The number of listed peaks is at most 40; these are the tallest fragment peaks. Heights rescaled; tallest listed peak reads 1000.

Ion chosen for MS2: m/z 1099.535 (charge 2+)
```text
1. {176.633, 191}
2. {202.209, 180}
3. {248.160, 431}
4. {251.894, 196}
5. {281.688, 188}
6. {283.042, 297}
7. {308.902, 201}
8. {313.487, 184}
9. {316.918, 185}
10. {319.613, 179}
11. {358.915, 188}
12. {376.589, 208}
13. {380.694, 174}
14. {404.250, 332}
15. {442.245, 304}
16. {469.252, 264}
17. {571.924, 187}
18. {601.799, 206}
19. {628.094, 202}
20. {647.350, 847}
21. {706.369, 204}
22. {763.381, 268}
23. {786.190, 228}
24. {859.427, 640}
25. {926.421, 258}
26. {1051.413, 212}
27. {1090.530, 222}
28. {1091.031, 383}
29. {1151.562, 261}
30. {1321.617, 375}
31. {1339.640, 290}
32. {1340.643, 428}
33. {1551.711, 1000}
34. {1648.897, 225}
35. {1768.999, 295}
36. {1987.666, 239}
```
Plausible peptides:
1) PASGRPQC(cam)PSLSTPDGWGVTK - good
Mods: carbamidomethylation on C8 | Calculated monoisotopic mass: 2197.0586 Da | Share of listed intensity explained: 54% | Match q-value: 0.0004 | Stretches of unproven order: P1-R5, P6-L11, S12-T13, P14-D15, G16-W17, T20-K21
Labelled peaks:
```text
1. {176.633, 191} = unassigned
2. {202.209, 180} = unassigned
3. {248.160, 431} = y2
4. {251.894, 196} = unassigned
5. {281.688, 188} = unassigned
6. {283.042, 297} = unassigned
7. {308.902, 201} = unassigned
8. {313.487, 184} = unassigned
9. {316.918, 185} = unassigned
10. {319.613, 179} = unassigned
11. {358.915, 188} = unassigned
12. {376.589, 208} = unassigned
13. {380.694, 174} = unassigned
14. {404.250, 332} = y4
15. {442.245, 304} = unassigned
16. {469.252, 264} = b5
17. {571.924, 187} = unassigned
18. {601.799, 206} = unassigned
19. {628.094, 202} = unassigned
20. {647.350, 847} = y6
21. {706.369, 204} = unassigned
22. {763.381, 268} = unassigned
23. {786.190, 228} = unassigned
24. {859.427, 640} = y8
25. {926.421, 258} = b18++
26. {1051.413, 212} = unassigned
27. {1090.530, 222} = precursor-H2O++
28. {1091.031, 383} = precursor-NH3++
29. {1151.562, 261} = b11
30. {1321.617, 375} = b13-H2O
31. {1339.640, 290} = b13
32. {1340.643, 428} = b13 M+1
33. {1551.711, 1000} = b15
34. {1648.897, 225} = unassigned
35. {1768.999, 295} = unassigned
36. {1987.666, 239} = unassigned
```

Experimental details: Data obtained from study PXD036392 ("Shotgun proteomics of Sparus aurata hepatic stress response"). Derived from Sparus aurata. Experimental condition: material: liver; trial: net handling; time: 45 days. Proteins were subjected to digestion with trypsin. Instrument: Q Exactive.